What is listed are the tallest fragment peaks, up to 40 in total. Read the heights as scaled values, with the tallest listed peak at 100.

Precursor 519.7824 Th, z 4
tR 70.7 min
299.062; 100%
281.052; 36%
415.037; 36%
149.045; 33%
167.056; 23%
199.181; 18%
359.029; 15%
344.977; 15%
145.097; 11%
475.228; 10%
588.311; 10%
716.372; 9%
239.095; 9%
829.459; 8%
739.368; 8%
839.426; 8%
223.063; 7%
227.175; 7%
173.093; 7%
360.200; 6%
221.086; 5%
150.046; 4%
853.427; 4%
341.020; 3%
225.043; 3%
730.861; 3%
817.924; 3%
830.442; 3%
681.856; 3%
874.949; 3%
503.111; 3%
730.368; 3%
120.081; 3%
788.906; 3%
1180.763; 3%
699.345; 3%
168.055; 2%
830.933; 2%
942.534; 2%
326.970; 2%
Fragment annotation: a2 199.181, b2 227.175, y3 360.200, y4 475.228, y5 588.311, y6-NH3 699.345, y6 716.372, y13-H2O^2 730.368, y13-NH3^2 730.861, y13^2 739.368, y14^2 788.906, y7 829.459, y15-NH3^2 830.933, y15^2 839.426, y16^2 874.949, y8 942.534
Peptide call: ILTATVDNANVLLQIDNAR with a sodium ion in place of a proton (+21.982 Da) (unlocalised)
Reliability: strong, 90%
Organism: Homo sapiens

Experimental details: Organism of origin: Homo sapiens. Sample details: material: skin. For digestion, trypsin was used. MS instrument: Orbitrap Exploris 480 | fragmentation: HCD.